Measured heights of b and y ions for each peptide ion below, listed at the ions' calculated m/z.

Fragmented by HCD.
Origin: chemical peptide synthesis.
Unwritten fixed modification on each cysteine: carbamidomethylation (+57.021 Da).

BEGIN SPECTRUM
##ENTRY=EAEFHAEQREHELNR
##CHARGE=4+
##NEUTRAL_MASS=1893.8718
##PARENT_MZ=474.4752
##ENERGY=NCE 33
M/Z, Height, assignment
473.568, 100, y11(3+)
641.318, 96, y10(2+)
605.800, 33, y9(2+)
541.279, 31, y8(2+)
522.590, 30, y12(3+)
402.246, 30, y3
709.848, 26, y11(2+)
531.289, 20, y4
427.881, 17, y10(3+)
175.119, 15, y1
565.605, 15, y13(3+)
589.284, 14, y14(3+)
289.162, 12, y2
361.188, 11, y8(3+)
668.347, 7, y5
201.087, 7, b2
477.249, 5, y7(2+)
334.677, 4, y5(2+)
783.382, 4, y12(2+)
797.390, 3, y6
614.273, 3, b10(2+)
END SPECTRUM

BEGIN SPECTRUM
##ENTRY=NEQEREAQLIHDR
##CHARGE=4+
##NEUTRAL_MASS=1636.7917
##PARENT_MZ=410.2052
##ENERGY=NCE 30
M/Z, Height, assignment
427.205, 100, y3
540.289, 46, y4
175.119, 33, y1
214.106, 22, y3(2+)
653.373, 22, y5
290.146, 17, y2
422.890, 14, y10(3+)
270.648, 12, y4(2+)
633.831, 8, y10(2+)
379.876, 8, y9(3+)
327.190, 5, y5(2+)
465.576, 5, y11(3+)
426.738, 2, y7(2+)
391.219, 2, y6(2+)
244.093, 2, b2
END SPECTRUM

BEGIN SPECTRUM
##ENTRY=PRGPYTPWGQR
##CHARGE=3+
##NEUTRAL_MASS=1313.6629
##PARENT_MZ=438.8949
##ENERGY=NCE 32
M/Z, Height, assignment
643.331, 100, y5
546.278, 86, y4
360.199, 66, y3
322.169, 55, y5(2+)
571.299, 46, b5
672.346, 20, b6
175.119, 15, y1
254.161, 13, b2
311.183, 9, b3
286.153, 7, b5(2+)
336.677, 3, b6(2+)
408.235, 3, b4
303.178, 3, y2
744.379, 2, y6
609.312, 2, y10(2+)
385.203, 2, b7(2+)
372.693, 1, y6(2+)
156.095, 1, b3(2+)
204.621, 1, b4(2+)
531.262, 1, y9(2+)
273.643, 1, y4(2+)
769.399, 1, b7
127.584, 1, b2(2+)
506.754, 1, b9(2+)
END SPECTRUM

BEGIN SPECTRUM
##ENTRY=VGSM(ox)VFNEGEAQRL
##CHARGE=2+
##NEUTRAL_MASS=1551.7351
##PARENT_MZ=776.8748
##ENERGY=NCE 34
M/Z, Height, assignment
1063.517, 100, y9
916.448, 65, y8
673.363, 62, y6
391.165, 45, b4
1162.585, 37, y10
487.299, 33, y4
802.405, 32, y7
244.129, 21, b3
288.203, 14, y2
416.262, 11, y3
157.097, 11, b2
490.233, 10, b5
616.341, 9, y5
637.301, 2, b6
1453.674, 2, y13
1309.620, 1, y11
751.344, 1, b7
711.328, 1, b13(2+)
581.796, 1, y10(2+)
1396.653, 1, y12
532.262, 1, y9(2+)
132.102, 1, y1
END SPECTRUM

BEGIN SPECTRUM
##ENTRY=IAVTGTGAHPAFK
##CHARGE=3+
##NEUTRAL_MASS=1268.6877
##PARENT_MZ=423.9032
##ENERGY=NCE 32
M/Z, Height, assignment
462.271, 100, y4
185.128, 76, b2
147.113, 71, y1
885.458, 46, y9
727.389, 41, y7
986.505, 37, y10
294.181, 25, y2
493.756, 23, y10(2+)
183.113, 19, y3(2+)
599.330, 19, y5
414.722, 18, y8(2+)
828.436, 16, y8
670.367, 16, y6
443.233, 12, y9(2+)
364.198, 12, y7(2+)
365.218, 11, y3
600.335, 7, b7
END SPECTRUM

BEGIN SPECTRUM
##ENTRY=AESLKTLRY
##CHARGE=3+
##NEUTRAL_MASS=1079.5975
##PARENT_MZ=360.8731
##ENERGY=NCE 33
M/Z, Height, assignment
552.314, 100, y4
680.409, 77, y5
451.266, 23, y3
340.708, 15, y5(2+)
201.087, 14, b2
440.766, 11, y7(2+)
338.182, 10, y2
793.493, 10, y6
505.287, 8, y8(2+)
182.081, 5, y1
397.250, 5, y6(2+)
288.119, 2, b3
880.525, 2, y7
END SPECTRUM

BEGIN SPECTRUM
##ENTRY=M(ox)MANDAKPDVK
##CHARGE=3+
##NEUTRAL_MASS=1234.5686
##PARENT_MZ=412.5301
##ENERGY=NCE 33
M/Z, Height, assignment
246.181, 100, y2
458.261, 67, y4
147.113, 50, y1
329.200, 9, y6(2+)
279.083, 8, b2
479.254, 8, y9(2+)
229.634, 8, y4(2+)
361.208, 6, y3
586.356, 6, y5
657.393, 6, y6
350.120, 5, b3
443.735, 5, y8(2+)
772.420, 4, y7
386.714, 2, y7(2+)
579.190, 2, b5
886.463, 2, y8
293.682, 2, y5(2+)
544.774, 2, y10(2+)
957.500, 1, y9
650.227, 1, b6
END SPECTRUM